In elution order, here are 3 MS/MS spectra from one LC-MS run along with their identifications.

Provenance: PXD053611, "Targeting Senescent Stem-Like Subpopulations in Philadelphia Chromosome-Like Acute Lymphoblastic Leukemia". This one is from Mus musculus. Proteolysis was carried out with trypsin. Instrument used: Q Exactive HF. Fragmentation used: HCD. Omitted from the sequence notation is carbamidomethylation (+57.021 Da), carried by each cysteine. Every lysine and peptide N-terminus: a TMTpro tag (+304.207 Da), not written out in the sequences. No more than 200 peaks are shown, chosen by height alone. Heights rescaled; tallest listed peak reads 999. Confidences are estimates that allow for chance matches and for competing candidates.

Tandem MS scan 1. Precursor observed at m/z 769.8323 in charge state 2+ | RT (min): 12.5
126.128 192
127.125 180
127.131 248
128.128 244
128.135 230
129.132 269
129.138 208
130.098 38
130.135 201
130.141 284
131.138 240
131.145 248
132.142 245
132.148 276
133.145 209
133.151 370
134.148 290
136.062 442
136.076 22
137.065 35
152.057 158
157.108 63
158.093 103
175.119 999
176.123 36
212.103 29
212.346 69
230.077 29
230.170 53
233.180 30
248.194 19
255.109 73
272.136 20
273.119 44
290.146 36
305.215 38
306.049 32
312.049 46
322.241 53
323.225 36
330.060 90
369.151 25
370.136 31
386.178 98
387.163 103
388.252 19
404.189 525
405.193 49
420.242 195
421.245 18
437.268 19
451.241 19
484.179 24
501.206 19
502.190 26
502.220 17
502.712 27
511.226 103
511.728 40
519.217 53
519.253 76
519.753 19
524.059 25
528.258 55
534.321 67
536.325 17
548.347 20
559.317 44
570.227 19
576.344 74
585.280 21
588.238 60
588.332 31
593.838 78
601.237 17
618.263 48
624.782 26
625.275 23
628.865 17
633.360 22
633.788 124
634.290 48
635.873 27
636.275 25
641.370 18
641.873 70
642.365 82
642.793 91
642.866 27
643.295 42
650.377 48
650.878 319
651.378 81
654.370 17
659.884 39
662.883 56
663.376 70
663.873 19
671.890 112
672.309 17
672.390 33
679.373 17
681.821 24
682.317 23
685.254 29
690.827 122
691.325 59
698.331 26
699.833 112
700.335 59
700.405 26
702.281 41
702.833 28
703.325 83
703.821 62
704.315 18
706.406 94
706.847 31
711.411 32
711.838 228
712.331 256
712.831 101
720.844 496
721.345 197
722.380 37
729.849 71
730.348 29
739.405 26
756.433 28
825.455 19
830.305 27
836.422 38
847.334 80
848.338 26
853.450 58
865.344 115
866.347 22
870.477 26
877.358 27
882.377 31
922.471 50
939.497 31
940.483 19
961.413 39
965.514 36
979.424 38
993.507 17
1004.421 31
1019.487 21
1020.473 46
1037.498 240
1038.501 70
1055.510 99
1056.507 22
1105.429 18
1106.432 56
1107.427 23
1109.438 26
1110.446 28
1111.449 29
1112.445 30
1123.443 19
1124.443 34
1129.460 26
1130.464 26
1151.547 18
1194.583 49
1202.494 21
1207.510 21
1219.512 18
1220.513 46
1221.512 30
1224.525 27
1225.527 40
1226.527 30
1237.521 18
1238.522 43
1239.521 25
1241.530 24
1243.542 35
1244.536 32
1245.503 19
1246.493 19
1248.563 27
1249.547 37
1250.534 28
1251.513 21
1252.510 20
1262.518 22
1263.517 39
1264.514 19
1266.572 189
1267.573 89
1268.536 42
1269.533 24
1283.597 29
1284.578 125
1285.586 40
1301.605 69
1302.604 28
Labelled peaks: y1 = 175.119, y2 = 290.146, y3 = 404.189, y4 = 519.217, b1 = 420.242, b2 = 576.344, b3 = 739.405, b4 = 853.450, y1-H2O = 157.108, y1-NH3 = 158.093, y2-H2O = 272.136, y2-NH3 = 273.119, y3-H2O = 386.178, y3-NH3 = 387.163, y4-H2O = 501.206, y4-NH3 = 502.190, y5-H3PO4 = 588.238, y6-H3PO4 = 702.281, y7-H3PO4 = 865.344, y8-H3PO4++ = 511.226, b2-NH3 = 559.317, b3-NH3 = 722.380, b4-NH3 = 836.422, b5-H3PO4 = 922.471, b5-NH3++ = 502.220, b6-H3PO4 = 1037.498, b6-H3PO4++ = 519.253, b7-H3PO4 = 1151.547, b8-H3PO4 = 1266.572, b8-H3PO4++ = 633.788, a2 = 548.347, a3 = 711.411, a4 = 825.455, parent-H3PO4++ = 720.844, internal DN = 230.077, Imm-Y = 136.076, cleaved tag = 305.215, reporter ion = 126.128, reporter ion = 127.125, reporter ion = 127.131, reporter ion = 128.128, reporter ion = 128.135, reporter ion = 129.132, reporter ion = 129.138, reporter ion = 130.135, reporter ion = 130.141, reporter ion = 131.138, reporter ion = 131.145, reporter ion = 132.142, reporter ion = 132.148, reporter ion = 133.145, reporter ion = 133.151, reporter ion = 134.148, y1 isotope = 176.123, y3 isotope = 405.193, b1 isotope = 421.245, y8-H3PO4++ isotope = 511.728, b6-H3PO4++ isotope = 519.753, b8-H3PO4++ isotope = 634.290, parent-H3PO4++ isotope = 721.345, y7-H3PO4 isotope = 866.347, b6-H3PO4 isotope = 1038.501, b8-H3PO4 isotope = 1267.573
Putative peptide: DRYNS[Phospho]DNDR [high]
Precursor mass error: +1.1 ppm
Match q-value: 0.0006
Protein's organism: Mus musculus
Order not shown by the fragments: none

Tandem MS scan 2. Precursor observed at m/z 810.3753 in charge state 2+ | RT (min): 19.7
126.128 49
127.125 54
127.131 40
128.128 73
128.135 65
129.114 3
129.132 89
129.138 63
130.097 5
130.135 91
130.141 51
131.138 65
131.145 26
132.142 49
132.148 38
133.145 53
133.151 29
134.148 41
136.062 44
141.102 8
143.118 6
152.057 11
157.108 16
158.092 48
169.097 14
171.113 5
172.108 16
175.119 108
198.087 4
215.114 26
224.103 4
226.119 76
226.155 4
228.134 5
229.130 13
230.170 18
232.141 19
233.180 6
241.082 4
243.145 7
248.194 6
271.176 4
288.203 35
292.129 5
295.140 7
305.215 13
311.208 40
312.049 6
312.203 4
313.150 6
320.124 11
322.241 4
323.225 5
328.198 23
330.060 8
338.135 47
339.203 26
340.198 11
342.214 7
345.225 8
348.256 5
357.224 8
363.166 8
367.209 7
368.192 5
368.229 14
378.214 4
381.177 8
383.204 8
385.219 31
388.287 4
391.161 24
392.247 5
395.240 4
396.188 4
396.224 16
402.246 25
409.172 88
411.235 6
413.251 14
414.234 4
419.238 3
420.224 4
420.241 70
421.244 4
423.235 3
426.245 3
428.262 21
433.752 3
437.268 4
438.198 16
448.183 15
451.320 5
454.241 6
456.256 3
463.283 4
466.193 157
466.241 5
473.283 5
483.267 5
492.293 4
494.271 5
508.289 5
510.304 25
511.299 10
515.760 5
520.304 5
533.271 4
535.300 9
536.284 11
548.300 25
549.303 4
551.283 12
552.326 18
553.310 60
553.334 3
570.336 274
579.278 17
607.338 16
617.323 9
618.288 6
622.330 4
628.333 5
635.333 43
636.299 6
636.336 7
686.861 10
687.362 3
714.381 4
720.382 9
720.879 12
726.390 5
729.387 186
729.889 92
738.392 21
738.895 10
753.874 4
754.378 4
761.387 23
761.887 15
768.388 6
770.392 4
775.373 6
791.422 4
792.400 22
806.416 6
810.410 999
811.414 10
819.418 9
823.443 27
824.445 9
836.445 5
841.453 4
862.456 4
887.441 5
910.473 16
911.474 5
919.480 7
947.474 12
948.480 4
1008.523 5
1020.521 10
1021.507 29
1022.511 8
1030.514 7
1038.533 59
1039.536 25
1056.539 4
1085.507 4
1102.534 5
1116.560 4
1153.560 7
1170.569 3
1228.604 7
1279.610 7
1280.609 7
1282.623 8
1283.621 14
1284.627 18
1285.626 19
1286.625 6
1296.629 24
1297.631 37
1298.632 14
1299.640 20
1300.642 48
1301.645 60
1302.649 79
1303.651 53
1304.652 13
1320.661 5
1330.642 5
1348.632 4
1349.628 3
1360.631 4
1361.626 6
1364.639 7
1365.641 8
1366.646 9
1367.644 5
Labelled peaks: y1 = 175.119, y2 = 288.203, b1 = 420.241, b2 = 548.300, b3 = 635.333, b5 = 819.418, b6 = 947.474, y1-H2O = 157.108, y1-NH3 = 158.092, y2-NH3 = 271.176, y3-H3PO4 = 357.224, y4-H3PO4 = 428.262, y8-H3PO4 = 887.441, y10-H3PO4 = 1102.534, b3-H2O = 617.323, b4-H2O = 714.381, b7-CH4SO = 1030.514, a1 = 392.247, a2 = 520.304, a3 = 607.338, a5 = 791.422, a6 = 919.480, parent-H3PO4++ = 761.387, Imm-R = 129.114, cleaved tag = 305.215, reporter ion = 126.128, reporter ion = 127.125, reporter ion = 127.131, reporter ion = 128.128, reporter ion = 128.135, reporter ion = 129.132, reporter ion = 129.138, reporter ion = 130.135, reporter ion = 130.141, reporter ion = 131.138, reporter ion = 131.145, reporter ion = 132.142, reporter ion = 132.148, reporter ion = 133.145, reporter ion = 133.151, reporter ion = 134.148, b1 isotope = 421.244, b2 isotope = 549.303, b3 isotope = 636.336, parent-H3PO4++ isotope = 761.887, b6 isotope = 948.480
Putative peptide: DQSPSQM[Oxidation]AS[Phospho]LR [high]
Precursor mass error: +0.8 ppm
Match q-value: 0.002
Protein's organism: Mus musculus
Order not shown by the fragments: P4-S5, M7-S9

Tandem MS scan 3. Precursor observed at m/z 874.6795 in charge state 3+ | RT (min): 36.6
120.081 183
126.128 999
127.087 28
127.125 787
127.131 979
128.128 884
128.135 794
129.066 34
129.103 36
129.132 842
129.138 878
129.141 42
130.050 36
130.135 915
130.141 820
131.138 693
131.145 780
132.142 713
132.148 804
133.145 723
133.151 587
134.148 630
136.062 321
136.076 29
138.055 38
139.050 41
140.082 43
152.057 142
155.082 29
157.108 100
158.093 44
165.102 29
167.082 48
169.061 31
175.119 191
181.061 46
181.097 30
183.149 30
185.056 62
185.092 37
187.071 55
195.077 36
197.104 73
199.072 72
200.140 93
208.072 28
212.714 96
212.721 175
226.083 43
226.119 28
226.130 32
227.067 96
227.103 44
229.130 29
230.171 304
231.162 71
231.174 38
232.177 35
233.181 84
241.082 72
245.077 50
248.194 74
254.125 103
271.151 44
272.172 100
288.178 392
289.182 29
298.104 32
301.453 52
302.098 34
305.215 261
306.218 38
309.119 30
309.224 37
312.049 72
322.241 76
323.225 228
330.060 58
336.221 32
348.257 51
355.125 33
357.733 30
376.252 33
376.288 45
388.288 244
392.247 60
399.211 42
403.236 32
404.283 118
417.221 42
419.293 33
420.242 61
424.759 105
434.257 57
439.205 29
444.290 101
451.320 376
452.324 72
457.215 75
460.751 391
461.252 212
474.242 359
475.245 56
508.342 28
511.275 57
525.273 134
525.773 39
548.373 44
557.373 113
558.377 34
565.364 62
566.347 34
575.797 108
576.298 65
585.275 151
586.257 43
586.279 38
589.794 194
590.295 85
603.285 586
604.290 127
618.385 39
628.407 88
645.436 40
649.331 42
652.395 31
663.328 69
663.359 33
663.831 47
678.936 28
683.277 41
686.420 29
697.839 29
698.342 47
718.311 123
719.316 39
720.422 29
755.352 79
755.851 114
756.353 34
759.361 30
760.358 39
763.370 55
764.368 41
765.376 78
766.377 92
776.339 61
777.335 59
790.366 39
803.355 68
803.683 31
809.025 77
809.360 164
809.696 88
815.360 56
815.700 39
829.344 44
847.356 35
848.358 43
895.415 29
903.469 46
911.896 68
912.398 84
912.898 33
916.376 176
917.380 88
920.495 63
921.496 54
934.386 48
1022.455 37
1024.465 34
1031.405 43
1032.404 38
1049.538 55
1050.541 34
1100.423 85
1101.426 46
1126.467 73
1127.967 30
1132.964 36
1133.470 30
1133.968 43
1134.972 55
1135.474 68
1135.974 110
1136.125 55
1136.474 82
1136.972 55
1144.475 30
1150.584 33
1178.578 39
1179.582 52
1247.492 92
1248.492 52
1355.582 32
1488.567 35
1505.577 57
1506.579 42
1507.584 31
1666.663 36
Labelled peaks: y1 = 175.119, b1++ = 231.162, b3 = 645.436, b3++ = 323.225, b4++ = 403.236, b5 = 920.495, b5++ = 460.751, b6 = 1049.538, b6++ = 525.273, b7 = 1178.578, b7++ = 589.794, b8++ = 663.328, y1-H2O = 157.108, y1-NH3 = 158.093, y3-H2O = 271.151, y5-H2O = 457.215, y6-H2O = 586.257, b2-NH3 = 557.373, b3-NH3 = 628.407, b5-NH3 = 903.469, b9-H3PO4++ = 697.839, b10-H3PO4++ = 755.352, a7 = 1150.584, internal DEG = 302.098, Imm-F = 120.081, cleaved tag = 305.215, reporter ion = 126.128, reporter ion = 127.125, reporter ion = 127.131, reporter ion = 128.128, reporter ion = 128.135, reporter ion = 129.132, reporter ion = 129.138, reporter ion = 129.141, reporter ion = 130.135, reporter ion = 130.141, reporter ion = 131.138, reporter ion = 131.145, reporter ion = 132.142, reporter ion = 132.148, reporter ion = 133.145, reporter ion = 133.151, reporter ion = 134.148, cleaved tag isotope = 306.218, b5++ isotope = 461.252, b6++ isotope = 525.773, b2-NH3 isotope = 558.377, b7++ isotope = 590.295, b8++ isotope = 663.831, b9-H3PO4++ isotope = 698.342, b10-H3PO4++ isotope = 755.851, b10-H3PO4++ 2nd isotope = 756.353, b5 isotope = 921.496, b6 isotope = 1050.541, b7 isotope = 1179.582
Putative peptide: RIACDEEFS[Phospho]DS[Phospho]EDEGEGGR [fairly high]
Precursor mass error: +8.2 ppm
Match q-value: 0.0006
Protein's organism: Mus musculus
Order not shown by the fragments: I2-A3, S9-G18